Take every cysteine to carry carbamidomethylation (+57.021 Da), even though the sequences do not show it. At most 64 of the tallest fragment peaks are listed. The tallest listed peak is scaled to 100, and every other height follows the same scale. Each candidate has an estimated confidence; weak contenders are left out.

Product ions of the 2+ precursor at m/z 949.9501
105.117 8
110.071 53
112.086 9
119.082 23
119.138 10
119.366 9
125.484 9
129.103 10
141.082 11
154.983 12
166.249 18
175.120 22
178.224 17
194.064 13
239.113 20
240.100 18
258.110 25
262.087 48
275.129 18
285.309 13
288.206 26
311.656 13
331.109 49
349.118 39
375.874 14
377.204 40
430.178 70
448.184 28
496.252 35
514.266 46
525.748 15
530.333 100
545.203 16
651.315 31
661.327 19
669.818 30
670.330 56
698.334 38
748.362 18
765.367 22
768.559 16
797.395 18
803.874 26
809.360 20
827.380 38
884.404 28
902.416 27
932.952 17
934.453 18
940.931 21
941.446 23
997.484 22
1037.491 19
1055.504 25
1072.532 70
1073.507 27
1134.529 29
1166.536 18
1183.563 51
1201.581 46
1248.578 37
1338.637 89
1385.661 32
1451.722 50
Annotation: 110.071 is immonium H; 129.103 is y1-H2O; 239.113 is int HT; 262.087 is b2; 331.109 is b3-H2O; 349.118 is b3; 377.204 is y3; 430.178 is b4-H2O; 448.184 is b4; 496.252 is y4-H2O; 514.266 is y4; 651.315 is y5; 669.818 is y11^2+; 698.334 is b6; 765.367 is y6; 803.874 is b14-NH3^2+; 809.360 is b7-H2O; 827.380 is b7; 884.404 is b8; 902.416 is y7; 940.931 is precursor-H2O^2+; 941.446 is precursor-NH3^2+; 997.484 is b9; 1055.504 is y9-NH3; 1072.532 is y9; 1134.529 is b10; 1183.563 is y10-H2O; 1201.581 is y10; 1248.578 is b11; 1338.637 is y11; 1385.661 is b12; 1451.722 is y12
Peptide: TCSVLHEGLHNHHTEK - confident
PTMs: only the fixed ones
Theoretical neutral mass: 1897.8853 Da
Matched intensity: 65%
Bond coverage: 12 of 15
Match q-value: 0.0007
Measured neutral mass: 1897.886 Da
Cleavage: one end was not made by the enzyme
Stretches of unproven order: T1-C2, T14-K16

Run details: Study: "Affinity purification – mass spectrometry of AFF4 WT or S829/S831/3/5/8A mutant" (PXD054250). Organism: Homo sapiens. Sample details: strain: HEK293T; material: cells; treatment: insulin; dose: 100 nM; time: 30 min; extract: anti-FLAG immunoprecipitation. Cleavage enzyme: trypsin. The peptides were measured on Orbitrap Fusion Lumos. Peaks come from MaxQuant's processed lists, in which most multiply charged fragments are given as 1+.